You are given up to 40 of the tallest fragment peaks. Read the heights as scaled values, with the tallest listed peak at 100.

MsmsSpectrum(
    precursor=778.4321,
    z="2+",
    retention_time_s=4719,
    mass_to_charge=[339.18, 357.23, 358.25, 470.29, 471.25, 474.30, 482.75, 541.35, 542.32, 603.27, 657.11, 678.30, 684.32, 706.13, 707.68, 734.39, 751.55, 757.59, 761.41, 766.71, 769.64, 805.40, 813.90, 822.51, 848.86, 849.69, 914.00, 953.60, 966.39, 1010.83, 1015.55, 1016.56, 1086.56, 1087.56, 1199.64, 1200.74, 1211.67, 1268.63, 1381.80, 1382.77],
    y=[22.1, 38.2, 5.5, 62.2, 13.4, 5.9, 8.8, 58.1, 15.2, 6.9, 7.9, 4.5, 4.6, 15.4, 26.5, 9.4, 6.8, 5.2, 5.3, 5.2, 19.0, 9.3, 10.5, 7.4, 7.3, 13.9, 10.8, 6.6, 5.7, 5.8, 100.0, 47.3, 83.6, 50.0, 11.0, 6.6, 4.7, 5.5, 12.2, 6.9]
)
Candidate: [+43.0058]-VTLIAPIAMEEGLR (good, 90%)
Mods: carbamylation on the N-terminus
Calculated mass: 1554.8440 Da
Matched intensity: 86%
Cleavages seen: 12 of 13
Protein match: Elongation factor Tu (tuf, A0A1E7YQP0)
Residues: 363-376
Organism: Acidithiobacillus caldus
Neutral mass: 1554.850 Da
Ion assignments: 474.30 y4, 603.27 y5, 734.39 y6, 805.40 y7, 1015.55 y9, 1086.56 y10, 1199.64 y11, 657.11 y12(2+), 707.68 y13(2+), 357.23 b3, 470.29 b4, 541.35 b5, 751.55 b7, 822.51 b8, 953.60 b9, 1211.67 b11, 1268.63 b12, 1381.80 b13, 339.18 b3-H2O, 769.64 precursor-H2O(2+), 358.25 b3 13C, 471.25 b4 13C, 542.32 b5 13C, 1016.56 y9 13C, 1087.56 y10 13C, 1200.74 y11 13C, 1382.77 b13 13C

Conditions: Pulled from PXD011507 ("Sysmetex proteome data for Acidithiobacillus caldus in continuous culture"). Sample from Acidithiobacillus caldus. Acetone-precipitated proteins dissolved in urea/thiourea, reduced with DTT, alkylated with iodoacetamide, digested with LysC then trypsin, desalted on STAGE tips; nano-LC with a 180 min gradient, Orbitrap MS/MS, positive mode, data-dependent acquisition. Conditions of this sample: strain: DSM 8584; genome: GCF_000175575.2; setting: axenic continuous culture, 38 °C; medium: Mackintosh basal salt medium with 5 mM potassium tetrathionate, pH 2.0. Cleaved with trypsin. Setup: LTQ Orbitrap Elite, CID. Fragment m/z values are accurate only to about 0.5.